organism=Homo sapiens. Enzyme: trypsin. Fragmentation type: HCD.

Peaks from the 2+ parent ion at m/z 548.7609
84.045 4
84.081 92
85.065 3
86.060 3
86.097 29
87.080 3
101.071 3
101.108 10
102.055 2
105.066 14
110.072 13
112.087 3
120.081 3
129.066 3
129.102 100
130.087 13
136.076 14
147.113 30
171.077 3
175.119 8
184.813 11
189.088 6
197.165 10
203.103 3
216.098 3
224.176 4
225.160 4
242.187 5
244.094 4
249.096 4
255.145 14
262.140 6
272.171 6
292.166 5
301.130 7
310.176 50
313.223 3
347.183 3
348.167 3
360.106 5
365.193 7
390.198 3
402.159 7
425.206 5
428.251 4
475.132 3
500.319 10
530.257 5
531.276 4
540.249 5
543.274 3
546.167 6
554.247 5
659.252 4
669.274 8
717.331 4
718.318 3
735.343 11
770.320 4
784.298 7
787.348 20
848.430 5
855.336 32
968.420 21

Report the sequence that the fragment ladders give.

With a charge of 2+, the precursor at m/z 548.7609 amounts to 1095.507 Da as a neutral molecule.

In the y series, reading runs from the C-terminus and begins at water plus a proton (19.018):
y1 147.113: +128.095 = K
y2 310.176: +163.063 = Y
y3 425.206: +115.030 = D
y4 554.247: +129.041 = E
y5 669.274: +115.027 = D
y6 784.298: +115.024 = D
y7 855.336: +71.038 = A
y8 968.420: +113.084 = L/I
From the end of the y ladder to the whole peptide (MH+): 128.09 = K

In the b series, reading runs from the N-terminus and begins at a proton (1.007):
b2 242.187: +241.180 = a gap that may be K + L/I (this step gives no order)
b3 313.223: +71.036 = A
b4 428.251: +115.028 = D
b5 543.274: +115.023 = D
b7 787.348: +244.074 = a gap that may be D + E, or M(+15.99) + P (this step gives no order)
Going from the last b ion to the whole peptide (MH+ minus water): 291.16 = a gap that may be K + Y (this step gives no order)

Record: peptide KLADDEDYK, matched; mass 1095.508 Da, calculated. The mass differences alone cannot distinguish L from I.

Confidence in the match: 99%
Peaks accounted for: 84.045 immonium E-H2O; 84.081 immonium K-NH3; 86.097 immonium L/I; 101.108 a1; 102.055 immonium E; 129.102 y1-H2O; 130.087 y1-NH3; 136.076 immonium Y; 147.113 y1; 224.176 b2-H2O; 225.160 b2-NH3; 242.187 b2; 292.166 y2-H2O; 310.176 y2; 313.223 b3; 360.106 int(DDE); 425.206 y3; 428.251 b4; 475.132 int(DDED); 540.249 p-NH3++; 543.274 b5; 554.247 y4; 669.274 y5; 770.320 b7-NH3; 784.298 y6; 787.348 b7; 855.336 y7; 968.420 y8